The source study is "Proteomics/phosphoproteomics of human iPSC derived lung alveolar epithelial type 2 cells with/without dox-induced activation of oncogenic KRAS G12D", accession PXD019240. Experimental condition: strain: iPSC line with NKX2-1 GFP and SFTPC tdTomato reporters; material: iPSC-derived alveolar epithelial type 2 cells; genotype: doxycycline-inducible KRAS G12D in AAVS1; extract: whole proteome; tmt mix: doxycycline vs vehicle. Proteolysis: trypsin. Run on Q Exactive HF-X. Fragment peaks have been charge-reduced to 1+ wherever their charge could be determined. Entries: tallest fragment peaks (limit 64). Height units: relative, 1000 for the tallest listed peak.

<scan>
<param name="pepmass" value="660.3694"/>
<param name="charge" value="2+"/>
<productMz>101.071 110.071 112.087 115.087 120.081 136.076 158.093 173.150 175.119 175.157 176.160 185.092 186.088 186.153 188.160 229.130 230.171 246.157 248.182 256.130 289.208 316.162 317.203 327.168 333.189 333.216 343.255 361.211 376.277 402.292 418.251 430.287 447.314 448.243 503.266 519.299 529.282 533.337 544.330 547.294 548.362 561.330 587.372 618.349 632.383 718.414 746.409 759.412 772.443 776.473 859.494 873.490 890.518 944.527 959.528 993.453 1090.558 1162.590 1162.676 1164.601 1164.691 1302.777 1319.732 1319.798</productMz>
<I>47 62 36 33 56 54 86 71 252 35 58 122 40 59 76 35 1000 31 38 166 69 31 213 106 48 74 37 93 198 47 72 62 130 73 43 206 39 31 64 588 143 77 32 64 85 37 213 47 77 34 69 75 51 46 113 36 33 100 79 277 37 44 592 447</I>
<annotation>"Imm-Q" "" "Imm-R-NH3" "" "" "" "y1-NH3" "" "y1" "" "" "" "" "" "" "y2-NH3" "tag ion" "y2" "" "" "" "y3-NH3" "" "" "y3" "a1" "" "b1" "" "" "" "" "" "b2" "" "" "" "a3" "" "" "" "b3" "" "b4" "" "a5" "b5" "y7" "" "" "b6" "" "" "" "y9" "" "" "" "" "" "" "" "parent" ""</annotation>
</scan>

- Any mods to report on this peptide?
  Yes. Modification(s): a TMT 6/10/11-plex tag on the N-terminus.

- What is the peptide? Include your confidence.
  (tmt)-MSLGQLQSAR (0.99)

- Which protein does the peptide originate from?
  LIM and cysteine-rich domains protein 1 (LMCD1, Q9NZU5), residues 15 to 24.